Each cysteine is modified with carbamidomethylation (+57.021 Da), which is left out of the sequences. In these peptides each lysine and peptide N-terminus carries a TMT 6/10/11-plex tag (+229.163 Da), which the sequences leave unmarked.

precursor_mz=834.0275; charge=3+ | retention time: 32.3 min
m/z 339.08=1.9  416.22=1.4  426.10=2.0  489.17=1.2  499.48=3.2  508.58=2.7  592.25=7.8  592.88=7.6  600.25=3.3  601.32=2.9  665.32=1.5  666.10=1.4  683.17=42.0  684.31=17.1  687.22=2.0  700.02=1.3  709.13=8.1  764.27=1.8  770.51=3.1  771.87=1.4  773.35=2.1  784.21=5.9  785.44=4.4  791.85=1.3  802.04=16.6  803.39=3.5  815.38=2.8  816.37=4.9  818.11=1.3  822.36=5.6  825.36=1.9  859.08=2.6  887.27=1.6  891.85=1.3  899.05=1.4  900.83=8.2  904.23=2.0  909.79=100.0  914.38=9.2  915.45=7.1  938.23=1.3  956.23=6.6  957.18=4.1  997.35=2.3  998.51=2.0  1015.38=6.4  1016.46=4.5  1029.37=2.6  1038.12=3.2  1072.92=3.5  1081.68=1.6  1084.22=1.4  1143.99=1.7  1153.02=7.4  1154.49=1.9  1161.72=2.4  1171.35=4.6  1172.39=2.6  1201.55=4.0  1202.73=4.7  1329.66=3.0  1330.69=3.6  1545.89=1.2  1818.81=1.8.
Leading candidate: GVDVSQVTWQSQGDTPCSCC
Probability correct: 99%
PTMs: only the fixed ones | Elemental formula: C98[13C]4H159N28[15N]O38S3 | Calculated mass: 2499.0667 Da | Precursor error: -2.4 ppm | Bonds covered: 13 of 19 | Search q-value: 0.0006 | Protein's organism: Mus musculus | Measured neutral mass: 2499.061 Da | Specificity: one end was not made by the enzyme
Fragment assignments: y3 426.10; b4 600.25; y5 683.17; y5 iso1 684.31; b5 687.22; b11(2+) 709.13; b12(2+) 773.35; y6 784.21; b6 815.38; b14(2+) 859.08; b15-H2O(2+) or b15-NH3(2+) 900.83; b15(2+) 909.79; b7 914.38; y8 956.23; y8 iso1 957.18; b8 1015.38; b8 iso1 1016.46; b17(2+) 1038.12; b19(2+) 1161.72; y10 1171.35; y10 iso1 1172.39; b9 1201.55; b10 1329.66

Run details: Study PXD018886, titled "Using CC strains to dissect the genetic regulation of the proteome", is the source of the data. Sample source (organism): Mus musculus. Experimental condition: material: liver; strain: Collaborative Cross inbred strains (mixed); mixed: 10 Collaborative Cross mice of both sexes plus pooled reference channel. Digested with trypsin. Spectra from Orbitrap Fusion Lumos, fragmentation method CID. Fragment masses are of low resolution, good to about 0.5 m/z.